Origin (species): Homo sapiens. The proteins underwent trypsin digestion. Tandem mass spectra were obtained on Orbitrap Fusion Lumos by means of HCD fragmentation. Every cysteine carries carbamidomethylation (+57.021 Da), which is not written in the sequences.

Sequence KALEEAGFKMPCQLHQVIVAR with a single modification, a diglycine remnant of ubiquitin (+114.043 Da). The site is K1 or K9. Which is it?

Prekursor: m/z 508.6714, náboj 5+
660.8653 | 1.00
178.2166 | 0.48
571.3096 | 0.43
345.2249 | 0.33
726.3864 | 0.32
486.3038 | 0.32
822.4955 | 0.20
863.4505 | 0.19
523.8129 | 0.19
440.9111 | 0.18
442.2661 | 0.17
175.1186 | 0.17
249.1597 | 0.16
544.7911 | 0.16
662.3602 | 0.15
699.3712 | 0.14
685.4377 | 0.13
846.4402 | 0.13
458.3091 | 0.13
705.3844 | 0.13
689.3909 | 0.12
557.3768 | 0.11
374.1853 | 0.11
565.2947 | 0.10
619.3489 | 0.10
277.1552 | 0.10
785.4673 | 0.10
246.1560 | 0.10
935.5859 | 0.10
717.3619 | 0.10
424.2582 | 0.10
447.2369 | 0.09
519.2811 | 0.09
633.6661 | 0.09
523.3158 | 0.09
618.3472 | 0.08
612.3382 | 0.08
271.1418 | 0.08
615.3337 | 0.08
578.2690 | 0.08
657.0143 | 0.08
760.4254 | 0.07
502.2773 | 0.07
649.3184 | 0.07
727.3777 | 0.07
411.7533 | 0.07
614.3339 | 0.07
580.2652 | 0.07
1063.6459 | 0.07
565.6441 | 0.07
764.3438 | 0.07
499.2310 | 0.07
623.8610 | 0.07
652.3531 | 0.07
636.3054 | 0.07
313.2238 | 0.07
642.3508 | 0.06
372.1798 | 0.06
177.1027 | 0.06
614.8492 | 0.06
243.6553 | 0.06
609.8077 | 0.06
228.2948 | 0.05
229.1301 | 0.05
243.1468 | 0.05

Answer: K9 (KALEEAGFK(gg)MPCQLHQVIVAR). Putting the modification on K9 matches b4 at 442.2661, b5 at 571.3096 and b7 at 699.3712; putting it on K1 does not.

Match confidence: 0.99
Assigned peaks:
175.1186  y1
229.1301  y2-17
246.1560  y2
277.1552  b5-18^2
313.2238  b3
345.2249  y3
372.1798  internal-LEE
374.1853  internal-K(gg)M
411.7533  y7^2
424.2582  b4-18
440.9111  y11^3
442.2661  b4
447.2369  internal-GFK(gg)
458.3091  y4
499.2310  internal-PCQL
523.8129  y9-17^2
544.7911  b9^2
557.3768  y5
571.3096  b5
612.3382  y10^2
614.3339  y14^3
642.3508  b6
652.3531  y11-17^2
657.0143  y16^3
660.8653  y11^2
685.4377  y6
699.3712  b7
726.3864  y12^2
822.4955  y7
846.4402  b8
935.5859  y8
1063.6459  y9